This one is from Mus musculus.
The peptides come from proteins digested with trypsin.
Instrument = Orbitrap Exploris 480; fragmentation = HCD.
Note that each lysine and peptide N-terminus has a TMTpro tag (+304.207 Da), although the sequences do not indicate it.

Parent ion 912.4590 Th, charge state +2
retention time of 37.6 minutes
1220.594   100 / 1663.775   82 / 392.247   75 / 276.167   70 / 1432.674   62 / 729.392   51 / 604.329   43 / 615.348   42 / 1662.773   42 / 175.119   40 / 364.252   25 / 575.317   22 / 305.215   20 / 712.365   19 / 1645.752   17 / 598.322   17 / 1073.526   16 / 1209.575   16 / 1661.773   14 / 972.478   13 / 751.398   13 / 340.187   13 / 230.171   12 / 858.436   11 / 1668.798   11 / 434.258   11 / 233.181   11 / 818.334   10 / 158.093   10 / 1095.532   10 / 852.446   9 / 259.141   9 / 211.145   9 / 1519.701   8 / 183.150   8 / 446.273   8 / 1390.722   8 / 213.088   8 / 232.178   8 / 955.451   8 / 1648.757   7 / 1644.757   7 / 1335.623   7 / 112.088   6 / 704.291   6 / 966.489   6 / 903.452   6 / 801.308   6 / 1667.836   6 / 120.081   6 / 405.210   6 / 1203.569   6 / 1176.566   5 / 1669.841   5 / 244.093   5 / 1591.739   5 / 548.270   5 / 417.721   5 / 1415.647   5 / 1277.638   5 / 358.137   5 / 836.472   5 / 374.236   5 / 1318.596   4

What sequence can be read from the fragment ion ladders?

Charge 2+ and m/z 912.4590 put the neutral mass of the precursor at 1822.903 Da.

y-ion series, C-terminus onward, starting at 19.018 (water plus a proton):
y1 175.119: +156.101 = R
y2 276.167: +101.048 = T
y3 405.210: +129.043 = E
y5 615.348: +210.138 = a gap, perhaps L/I + P
y6 729.392: +114.044 = N
y7 858.436: +129.044 = E
y8 972.478: +114.042 = N
y9 1073.526: +101.048 = T
y10 1220.594: +147.068 = F
y11 1335.623: +115.029 = D
y12 1432.674: +97.051 = P
Last y ion to MH+: 391.24 = S with the terminal +304.21

From a start of one proton (1.007), the b ions read from the N-terminal end:
b1 392.247: +391.240 = S with the terminal +304.21
b3 604.329: +212.082 = a gap, perhaps D + P
b4 751.398: +147.069 = F
b5 852.446: +101.048 = T
b6 966.489: +114.043 = N
b7 1095.532: +129.043 = E
b8 1209.575: +114.043 = N

Combined: SPDFTNEN[gap 210.138]ETR. These steps give only the mass of each gap.

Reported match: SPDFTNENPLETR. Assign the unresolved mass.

- PL: calculated 210.137, observed 210.138
Its calculated mass is 1822.902 Da, and the precursor gives 1822.903.

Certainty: 0.99
Assignments: 112.088: Imm-R-NH3, 120.081: Imm-F, 158.093: y1-NH3, 175.119: y1, 183.150: internal PL-CO, 211.145: internal PL, 213.088: internal PD, 244.093: internal NE, 259.141: y2-NH3, 276.167: y2, 305.215: cleaved tag, 340.187: internal PLE, 358.137: internal NEN, 364.252: a1, 392.247: b1, 405.210: y3, 598.322: y5-NH3, 604.329: b3, 615.348: y5, 704.291: internal PDFTNE, 712.365: y6-NH3, 729.392: y6, 751.398: b4, 852.446: b5, 858.436: y7, 903.452: parent-H2O++, 955.451: y8-NH3, 966.489: b6, 972.478: y8, 1073.526: y9, 1095.532: b7, 1203.569: y10-NH3, 1209.575: b8, 1220.594: y10, 1318.596: y11-NH3, 1335.623: y11, 1415.647: y12-NH3, 1432.674: y12